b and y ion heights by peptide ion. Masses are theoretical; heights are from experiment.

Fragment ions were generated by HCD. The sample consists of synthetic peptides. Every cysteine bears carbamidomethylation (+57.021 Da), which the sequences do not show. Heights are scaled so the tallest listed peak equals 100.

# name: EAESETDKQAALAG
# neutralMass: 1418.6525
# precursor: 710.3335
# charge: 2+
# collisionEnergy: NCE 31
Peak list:
147.076 58 "y2+"
201.087 41 "b2+"
260.160 26 "y3+"
330.130 23 "b3+"
331.198 2 "y4+"
417.162 10 "b4+"
509.720 23 "b9++"
545.238 57 "b10++"
546.204 11 "b5+"
580.757 41 "b11++"
637.299 8 "b12++"
647.252 5 "b6+"
658.388 5 "y7+"
762.279 11 "b7+"
773.415 8 "y8+"
874.463 18 "y9+"
890.374 10 "b8+"
1003.505 7 "y10+"
1018.432 15 "b9+"
1089.469 26 "b10+"
1090.537 20 "y11+"
1160.507 100 "b11+"
1219.580 7 "y12+"
1273.591 10 "b12+"
//

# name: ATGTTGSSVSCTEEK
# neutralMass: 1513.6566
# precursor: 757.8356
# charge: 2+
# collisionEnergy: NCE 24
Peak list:
147.113 9 "y1+"
173.092 16 "b2+"
276.155 11 "y2+"
331.161 31 "b4+"
405.198 6 "y3+"
432.209 14 "b5+"
489.230 5 "b6+"
506.246 17 "y4+"
576.262 6 "b7+"
592.759 15 "y11++"
643.282 14 "y12++"
663.294 14 "b8+"
666.276 17 "y5+"
671.793 43 "y13++"
722.317 19 "y14++"
753.308 74 "y6+"
762.363 7 "b9+"
852.377 25 "y7+"
939.409 48 "y8+"
1026.441 41 "y9+"
1083.462 100 "y10+"
1184.510 68 "y11+"
1285.558 4 "y12+"
1342.579 19 "y13+"
1368.558 4 "b14+"
//

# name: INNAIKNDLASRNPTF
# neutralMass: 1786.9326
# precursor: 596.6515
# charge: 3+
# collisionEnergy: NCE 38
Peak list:
166.086 100 "y1+"
228.134 35 "b2+"
342.177 12 "b3+"
364.187 9 "y3+"
413.214 17 "b4+"
526.298 6 "b5+"
712.884 6 "b13++"
721.363 26 "y6+"
792.400 39 "y7+"
883.463 9 "b8+"
905.484 15 "y8+"
1020.511 12 "y9+"
1134.554 12 "y10+"
1262.649 5 "y11+"
//

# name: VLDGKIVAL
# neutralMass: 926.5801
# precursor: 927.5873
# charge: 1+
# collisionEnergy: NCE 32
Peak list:
213.160 12 "b2+"
328.187 16 "b3+"
385.208 17 "b4+"
513.303 77 "b5+"
626.387 100 "b6+"
725.456 54 "b7+"
796.493 28 "b8+"
//

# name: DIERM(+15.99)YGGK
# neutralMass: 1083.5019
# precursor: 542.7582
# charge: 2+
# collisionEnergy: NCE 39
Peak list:
147.113 100 "y1+"
204.134 90 "y2+"
229.118 39 "b2+"
261.156 93 "y3+"
331.152 5 "b5++"
358.161 5 "b3+"
364.181 7 "y6++"
424.219 35 "y4+"
428.703 11 "y7++"
485.245 25 "y8++"
514.262 48 "b4+"
571.254 4 "y5+"
661.297 21 "b5+"
727.356 10 "y6+"
824.361 11 "b6+"
856.398 29 "y7+"
881.382 15 "b7+"
938.404 17 "b8+"
//

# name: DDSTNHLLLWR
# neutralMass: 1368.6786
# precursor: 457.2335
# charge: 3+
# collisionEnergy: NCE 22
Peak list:
175.119 2 "y1+"
231.061 23 "b2+"
237.645 1 "y3++"
294.187 1 "y4++"
318.093 2 "b3+"
335.625 1 "b6++"
350.729 1 "y5++"
361.198 7 "y2+"
392.167 1 "b7++"
419.258 4 "y6++"
448.709 1 "b8++"
474.282 15 "y3+"
476.280 10 "y7++"
526.804 18 "y8++"
570.320 100 "y9++"
587.366 10 "y4+"
627.833 10 "y10++"
670.243 1 "b6+"
700.450 4 "y5+"
783.327 2 "b7+"
837.509 1 "y6+"
896.411 1 "b8+"
951.552 1 "y7+"
//

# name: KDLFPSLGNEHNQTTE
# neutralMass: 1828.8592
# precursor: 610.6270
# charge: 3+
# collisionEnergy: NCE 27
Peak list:
148.060 100 "y1+"
244.129 10 "b2+"
249.108 74 "y2+"
301.171 2 "b5++"
344.687 4 "b6++"
350.156 6 "y3+"
357.213 8 "b3+"
401.229 1 "b7++"
429.740 4 "b8++"
486.761 1 "b9++"
504.282 37 "b4+"
515.215 1 "y9++"
592.257 1 "y5+"
601.334 4 "b5+"
619.812 5 "b11++"
663.800 3 "y12++"
676.833 14 "b12++"
688.366 24 "b6+"
729.316 1 "y6+"
737.334 1 "y13++"
740.863 41 "b13++"
791.386 44 "b14++"
801.451 8 "b7+"
841.910 23 "b15++"
858.472 3 "b8+"
1029.423 5 "y9+"
1101.557 2 "b10+"
1238.616 2 "b11+"
//

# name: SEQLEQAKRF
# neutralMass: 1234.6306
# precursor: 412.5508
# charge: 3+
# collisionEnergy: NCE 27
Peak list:
166.086 6 "y1+"
217.082 57 "b2+"
261.163 2 "y4++"
322.187 13 "y2+"
325.193 14 "y5++"
345.140 8 "b3+"
389.714 35 "y6++"
446.256 90 "y7++"
450.282 15 "y3+"
458.225 2 "b4+"
510.285 100 "y8++"
521.319 34 "y4+"
535.783 1 "b9++"
574.807 27 "y9++"
649.378 32 "y5+"
778.421 41 "y6+"
891.505 9 "y7+"
//

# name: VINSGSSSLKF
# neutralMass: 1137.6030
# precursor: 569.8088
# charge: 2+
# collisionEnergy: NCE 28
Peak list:
166.086 5 "y1+"
213.160 39 "b2+"
294.181 9 "y2+"
327.203 9 "b3+"
406.711 1 "y8++"
407.265 1 "y3+"
414.235 2 "b4+"
463.733 3 "y9++"
471.256 1 "b5+"
494.297 2 "y4+"
520.275 4 "y10++"
558.288 1 "b6+"
581.329 3 "y5+"
645.320 1 "b7+"
668.361 4 "y6+"
725.383 14 "y7+"
732.352 1 "b8+"
812.415 19 "y8+"
845.436 1 "b9+"
926.458 100 "y9+"
973.531 1 "b10+"
1039.542 7 "y10+"
//

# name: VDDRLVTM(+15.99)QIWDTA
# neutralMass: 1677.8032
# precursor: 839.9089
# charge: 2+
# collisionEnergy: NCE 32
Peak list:
191.103 43 "y2+"
215.103 8 "b2+"
473.737 14 "b8++"
492.209 10 "y4+"
537.766 27 "b9++"
594.308 12 "b10++"
599.315 15 "b5+"
687.348 23 "b11++"
698.383 70 "b6+"
799.431 38 "b7+"
946.466 40 "b8+"
1074.525 81 "b9+"
1187.609 100 "b10+"
1373.688 15 "b11+"
//